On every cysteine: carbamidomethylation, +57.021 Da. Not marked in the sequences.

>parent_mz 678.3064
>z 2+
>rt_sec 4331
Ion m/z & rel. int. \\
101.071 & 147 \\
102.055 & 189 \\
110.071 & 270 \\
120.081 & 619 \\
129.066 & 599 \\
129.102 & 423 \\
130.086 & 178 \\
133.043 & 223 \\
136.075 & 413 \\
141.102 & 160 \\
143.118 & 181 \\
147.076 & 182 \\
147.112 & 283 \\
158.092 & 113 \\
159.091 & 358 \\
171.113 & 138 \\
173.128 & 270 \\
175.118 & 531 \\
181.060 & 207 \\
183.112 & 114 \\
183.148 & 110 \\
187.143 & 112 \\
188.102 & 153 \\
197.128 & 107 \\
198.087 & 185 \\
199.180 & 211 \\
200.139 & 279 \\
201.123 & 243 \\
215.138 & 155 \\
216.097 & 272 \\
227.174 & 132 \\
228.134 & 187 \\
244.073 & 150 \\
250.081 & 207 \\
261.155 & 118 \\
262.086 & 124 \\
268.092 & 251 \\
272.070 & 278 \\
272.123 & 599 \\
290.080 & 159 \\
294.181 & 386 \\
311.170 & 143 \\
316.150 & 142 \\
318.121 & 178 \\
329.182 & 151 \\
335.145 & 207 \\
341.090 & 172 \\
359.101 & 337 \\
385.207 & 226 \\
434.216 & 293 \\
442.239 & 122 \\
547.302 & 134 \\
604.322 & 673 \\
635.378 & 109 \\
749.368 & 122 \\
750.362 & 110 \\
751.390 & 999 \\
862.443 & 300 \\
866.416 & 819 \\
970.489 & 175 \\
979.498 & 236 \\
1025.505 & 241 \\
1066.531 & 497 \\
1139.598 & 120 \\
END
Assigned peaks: 102.055: a1 | 120.081: immonium F | 133.043: immonium C(cam) | 158.092: y1-NH3 | 175.118: y1 | 262.086: a2 | 272.070: b2-H2O | 290.080: b2 | 316.150: int SLD | 318.121: y2-NH3 | 335.145: y2 | 359.101: b3-H2O | 434.216: y3 | 547.302: y4 | 604.322: y5 | 751.390: y6 | 866.416: y7 | 979.498: y8 | 1066.531: y9
Assignment: ECSLDFGLVCR - very high
Formula: C56H90N16O19S2
Monoisotopic mass: 1354.6010 Da
Share of listed intensity explained: 41%
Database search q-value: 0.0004
From protein: Mucin-5B (MUC5B, Q9HC84)
Taxon: Homo sapiens
Neutral mass: 1354.598 Da
Peptide ends: one end was not made by the enzyme

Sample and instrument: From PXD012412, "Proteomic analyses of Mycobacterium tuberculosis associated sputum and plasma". The study covers Mycobacterium tuberculosis and Homo sapiens. Proteomic survey of sputum and blood plasma from people with active tuberculosis, latent tuberculosis and healthy individuals, aiming to find biomarkers that distinguish infection outcomes. Proteins digested by filter-aided sample preparation (FASP) with trypsin; shotgun LC-MS/MS on an Ultimate 3000 nano-LC coupled to a Q Exactive mass spectrometer, data-dependent acquisition. The sample: extract: FASP tryptic digest. The proteins underwent trypsin digestion. Fragmentation was carried out by HCD, with Q Exactive as the instrument.